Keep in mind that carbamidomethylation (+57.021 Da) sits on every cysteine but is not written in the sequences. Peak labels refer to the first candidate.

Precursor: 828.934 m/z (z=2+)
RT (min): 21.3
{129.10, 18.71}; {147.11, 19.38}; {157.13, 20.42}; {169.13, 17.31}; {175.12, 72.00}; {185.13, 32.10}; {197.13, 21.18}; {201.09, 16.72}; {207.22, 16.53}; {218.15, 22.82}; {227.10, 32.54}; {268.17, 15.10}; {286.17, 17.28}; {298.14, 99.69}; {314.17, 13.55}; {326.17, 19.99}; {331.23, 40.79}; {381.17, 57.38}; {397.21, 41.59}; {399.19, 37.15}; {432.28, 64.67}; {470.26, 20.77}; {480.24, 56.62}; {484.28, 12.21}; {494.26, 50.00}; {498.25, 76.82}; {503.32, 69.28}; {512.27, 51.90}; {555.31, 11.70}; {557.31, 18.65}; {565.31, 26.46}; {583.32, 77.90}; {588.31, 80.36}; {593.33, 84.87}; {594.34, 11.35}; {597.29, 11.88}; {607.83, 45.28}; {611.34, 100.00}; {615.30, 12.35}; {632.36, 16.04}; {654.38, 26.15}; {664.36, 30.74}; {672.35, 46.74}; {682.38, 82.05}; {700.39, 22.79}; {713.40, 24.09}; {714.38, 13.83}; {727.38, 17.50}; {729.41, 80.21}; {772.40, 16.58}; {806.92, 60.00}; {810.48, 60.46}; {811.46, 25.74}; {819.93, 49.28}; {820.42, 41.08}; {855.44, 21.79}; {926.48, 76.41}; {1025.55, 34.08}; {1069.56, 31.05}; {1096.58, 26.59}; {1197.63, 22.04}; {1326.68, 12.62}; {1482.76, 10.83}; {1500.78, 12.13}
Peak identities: 175.12 y1 +R, 588.31 y6, 557.31 y11++, 607.83 y12++ +T, 672.35 y13++ +E, 772.40 y15++ +AE, 185.13 b2 +IA, 314.17 b3 +E, 615.30 b6 +ETA, 714.38 b7 +V, 1069.56 b10 +AQR, 1482.76 b15, 727.38 y7-NH3, 855.44 y8-NH3, 926.48 y9-NH3, 1025.55 y10-NH3, 1096.58 y11-NH3, 1197.63 y12-NH3, 1326.68 y13-NH3, 597.29 b6-H2O, 157.13 a2, 286.17 a3, 819.93 precursor-H2O++, 820.42 precursor-NH3++
Match: IAEETAVAQRPGGTTR
P(correct): 99%
Mods: none; Calculated monoisotopic mass: 1655.8591 Da; Intensity explained: 31%; Backbone bonds with an ion: 9 of 15; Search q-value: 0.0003; Order not shown by the fragments: A8-R10, P11-T15

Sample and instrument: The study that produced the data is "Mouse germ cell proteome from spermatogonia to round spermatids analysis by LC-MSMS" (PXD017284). This one is from Mus musculus. Sample details: material: male germ cells; time: round spermatids; fraction: fraction 1. The sample was digested using trypsin. Acquired on Q Exactive HF with HCD.